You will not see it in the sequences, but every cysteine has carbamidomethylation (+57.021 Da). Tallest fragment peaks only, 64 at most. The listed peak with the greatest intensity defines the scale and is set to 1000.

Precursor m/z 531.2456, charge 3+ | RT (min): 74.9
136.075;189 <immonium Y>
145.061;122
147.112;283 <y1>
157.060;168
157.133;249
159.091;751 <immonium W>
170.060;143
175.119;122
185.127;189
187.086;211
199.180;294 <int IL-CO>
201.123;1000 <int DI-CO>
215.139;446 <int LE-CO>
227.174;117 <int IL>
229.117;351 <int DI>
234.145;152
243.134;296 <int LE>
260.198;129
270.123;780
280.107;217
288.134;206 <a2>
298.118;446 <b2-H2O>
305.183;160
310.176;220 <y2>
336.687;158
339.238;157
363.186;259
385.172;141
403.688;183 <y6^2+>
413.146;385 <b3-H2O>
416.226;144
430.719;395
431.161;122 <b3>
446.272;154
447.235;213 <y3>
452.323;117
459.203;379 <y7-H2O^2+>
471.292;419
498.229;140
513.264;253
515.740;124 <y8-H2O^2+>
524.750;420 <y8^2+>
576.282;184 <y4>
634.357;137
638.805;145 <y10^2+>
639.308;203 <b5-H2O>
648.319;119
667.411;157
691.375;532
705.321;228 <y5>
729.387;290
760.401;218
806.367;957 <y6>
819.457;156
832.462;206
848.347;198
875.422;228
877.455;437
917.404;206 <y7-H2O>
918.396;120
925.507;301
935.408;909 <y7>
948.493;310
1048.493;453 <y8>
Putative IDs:
  EWDILETEEHYK (prob. 99%)
Formula: C72H102N16O25
Theoretical neutral mass: 1590.7202 Da
Error: -3.3 ppm
Matched intensity: 54%
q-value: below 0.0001
From protein: Major facilitator superfamily domain-containing protein 8 (MFSD8, Q8NHS3)
Location: 22-33
Taxon: Homo sapiens
Observed mass: 1590.715 Da

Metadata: Taxon: Homo sapiens. Sample details: material: retinal pigment epithelium, organelle-enriched fraction; clinical group: no AMD (Minnesota Grading System stage 1). Digested with trypsin. Instrument: Orbitrap Fusion Lumos.